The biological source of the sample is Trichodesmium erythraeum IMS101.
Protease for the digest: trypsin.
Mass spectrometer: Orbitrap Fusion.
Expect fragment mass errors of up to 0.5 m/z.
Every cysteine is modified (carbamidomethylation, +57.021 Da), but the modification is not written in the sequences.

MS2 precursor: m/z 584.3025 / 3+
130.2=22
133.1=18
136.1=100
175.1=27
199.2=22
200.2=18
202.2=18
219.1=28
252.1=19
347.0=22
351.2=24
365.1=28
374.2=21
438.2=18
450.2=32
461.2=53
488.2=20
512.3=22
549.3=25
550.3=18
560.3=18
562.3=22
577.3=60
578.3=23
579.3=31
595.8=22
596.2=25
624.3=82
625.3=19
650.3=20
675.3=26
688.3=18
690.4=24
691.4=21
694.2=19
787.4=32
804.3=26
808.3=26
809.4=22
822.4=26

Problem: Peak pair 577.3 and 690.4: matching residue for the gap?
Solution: Here the gap is 113.1, a match for leucine or isoleucine (L/I) with its residue mass of 113.1.

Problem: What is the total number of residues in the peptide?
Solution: A total of 14 residues.

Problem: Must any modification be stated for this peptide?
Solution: No.

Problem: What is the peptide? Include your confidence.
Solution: LLNHVINCYYSNLK, probability 99%

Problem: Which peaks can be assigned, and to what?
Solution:
Imm-Y: 136.1
y5: 624.3
b5: 577.3
y4: 461.2
a4: 450.2
y6: 787.4
b7: 804.3
a5: 549.3
b6: 690.4
b5+i: 578.3
a2: 199.2
y3: 374.2
y5+i: 625.3
b5-NH3: 560.3

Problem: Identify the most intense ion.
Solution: Ion Imm-Y is the peak at m/z 136.1: the immonium ion of tyrosine.